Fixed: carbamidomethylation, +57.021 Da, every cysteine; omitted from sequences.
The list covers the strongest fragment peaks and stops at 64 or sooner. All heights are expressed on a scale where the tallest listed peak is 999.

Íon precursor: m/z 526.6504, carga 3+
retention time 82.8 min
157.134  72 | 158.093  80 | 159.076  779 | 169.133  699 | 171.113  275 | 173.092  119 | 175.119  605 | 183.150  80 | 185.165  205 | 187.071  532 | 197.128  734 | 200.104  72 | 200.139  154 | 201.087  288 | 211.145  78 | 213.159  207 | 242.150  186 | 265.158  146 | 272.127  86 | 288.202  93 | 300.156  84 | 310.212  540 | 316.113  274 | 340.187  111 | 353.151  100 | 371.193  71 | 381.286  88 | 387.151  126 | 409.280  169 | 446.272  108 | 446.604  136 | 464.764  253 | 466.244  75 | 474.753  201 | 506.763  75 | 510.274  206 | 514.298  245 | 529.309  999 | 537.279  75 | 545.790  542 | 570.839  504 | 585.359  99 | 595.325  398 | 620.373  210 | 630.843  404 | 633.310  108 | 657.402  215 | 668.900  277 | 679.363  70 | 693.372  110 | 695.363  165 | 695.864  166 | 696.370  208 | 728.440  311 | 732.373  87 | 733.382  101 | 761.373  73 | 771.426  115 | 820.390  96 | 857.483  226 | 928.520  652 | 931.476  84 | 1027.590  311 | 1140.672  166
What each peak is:
158.093: y1-NH3
175.119: y1
242.150: b3
265.158: y5++
300.156: internal VAE
310.212: internal LPV
371.193: internal VAEA
409.280: internal PVLV
446.272: y13+++
446.604: y13+++ isotope
464.764: y9++
514.298: y10++
529.309: y5
570.839: y11++
620.373: y12++
657.402: y6
668.900: y13++
728.440: y7
857.483: y8
928.520: y9
1027.590: y10
1140.672: y11
ID: AGLPVLVAEAKPSVAR 99%
Calculated monoisotopic mass: 1576.9301 Da
Error: -0.4 ppm
Intensity explained: 43%
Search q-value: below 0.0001
Organism: Ruegeria pomeroyi
Precursor neutral mass: 1576.929 Da
Order not shown by the fragments: A1-L3, P12-A15

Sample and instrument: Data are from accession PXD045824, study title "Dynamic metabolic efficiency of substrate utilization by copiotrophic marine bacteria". Organisms in this study: Alteromonas macleodii and Ruegeria pomeroyi DSS-3. Sample conditions: strain: DSS-3; material: cells; medium: acetate. Proteins were cut into peptides with trypsin. Spectrometer: Orbitrap Fusion.